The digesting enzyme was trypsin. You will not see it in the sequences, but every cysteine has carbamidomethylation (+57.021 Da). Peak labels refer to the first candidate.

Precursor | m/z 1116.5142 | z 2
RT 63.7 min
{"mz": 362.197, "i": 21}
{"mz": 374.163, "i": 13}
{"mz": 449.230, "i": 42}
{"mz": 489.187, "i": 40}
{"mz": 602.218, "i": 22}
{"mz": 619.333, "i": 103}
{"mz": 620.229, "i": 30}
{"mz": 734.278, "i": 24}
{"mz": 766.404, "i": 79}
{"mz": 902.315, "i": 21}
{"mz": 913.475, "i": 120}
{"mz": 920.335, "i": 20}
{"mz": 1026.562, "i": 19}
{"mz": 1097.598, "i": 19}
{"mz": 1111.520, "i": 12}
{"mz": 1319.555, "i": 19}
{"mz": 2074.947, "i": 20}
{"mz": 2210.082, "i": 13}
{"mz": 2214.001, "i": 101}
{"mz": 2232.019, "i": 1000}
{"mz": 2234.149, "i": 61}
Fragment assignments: y4 362.197, y5 +S 449.230, y7 +GL 619.333, y8 +F 766.404, y9 +F 913.475, y10 +I 1026.562, y11 +A 1097.598, b4 374.163, b5 +D 489.187, b6 +M 620.229, b7 +N 734.278, b9 +GE 920.335, b13 1319.555, b6-H2O 602.218, b9-H2O 902.315, parent 2232.019
Peptide candidates:
1. SANTDMNGENTAIFFGLSGTGK	almost certain
Formula: C94H146N26O35S | Calculated monoisotopic mass: 2231.0165 Da | Intensity explained: 89% | Cleavages seen: 12 of 21 | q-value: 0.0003 | Order taken from the database: S1-T4, G8-E9, N10-T11, G16-L17, G19-K22